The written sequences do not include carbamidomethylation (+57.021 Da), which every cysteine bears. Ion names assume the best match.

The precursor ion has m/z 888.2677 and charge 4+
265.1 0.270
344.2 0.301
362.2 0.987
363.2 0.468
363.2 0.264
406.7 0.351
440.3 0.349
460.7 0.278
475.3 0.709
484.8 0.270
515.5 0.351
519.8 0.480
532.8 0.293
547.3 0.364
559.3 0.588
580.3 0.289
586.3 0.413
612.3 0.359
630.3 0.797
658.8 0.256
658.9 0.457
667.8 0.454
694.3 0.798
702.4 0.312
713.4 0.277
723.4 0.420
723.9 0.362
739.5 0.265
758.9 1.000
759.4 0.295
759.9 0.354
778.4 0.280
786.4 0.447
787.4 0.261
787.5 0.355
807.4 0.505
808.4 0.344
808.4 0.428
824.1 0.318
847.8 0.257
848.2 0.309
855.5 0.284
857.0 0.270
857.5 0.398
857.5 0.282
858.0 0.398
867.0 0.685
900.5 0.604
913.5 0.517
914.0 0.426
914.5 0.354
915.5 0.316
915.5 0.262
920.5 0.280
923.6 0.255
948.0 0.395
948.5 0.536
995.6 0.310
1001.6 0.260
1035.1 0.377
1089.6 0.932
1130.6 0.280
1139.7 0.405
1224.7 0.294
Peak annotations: 265.1 is y2 +FV | 362.2 is y3 +P | 547.3 is y5 +AN | 694.3 is y6 +F | 807.4 is y7 +I | 920.5 is y8 +I | 484.8 is b9²⁺ | 519.8 is b10²⁺ +A | 658.9 is b12²⁺ +FM | 723.4 is b13²⁺ +E | 758.9 is b14²⁺ +A | 1089.6 is b20²⁺ | 344.2 is y3-H2O | 857.0 is b16-H2O²⁺ | 739.5 is a7
Top hit: IRGTLLLSLAFMEALTIYGLVVALAIIFANPFV
Confidence: good
Calculated monoisotopic mass: 3549.0448 Da; Explained intensity: 29%; Cleavages seen: 12 of 32; Neutral mass: 3549.042 Da

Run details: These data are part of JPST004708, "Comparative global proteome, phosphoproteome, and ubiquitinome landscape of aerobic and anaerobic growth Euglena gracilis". Biological source: Euglena gracilis. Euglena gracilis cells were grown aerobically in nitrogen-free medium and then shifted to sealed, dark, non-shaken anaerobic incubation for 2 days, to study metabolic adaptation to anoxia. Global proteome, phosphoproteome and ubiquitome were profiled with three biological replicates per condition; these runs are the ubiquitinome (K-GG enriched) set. Cleavage enzyme: trypsin. MS2 resolution: low (0.5 m/z tolerance).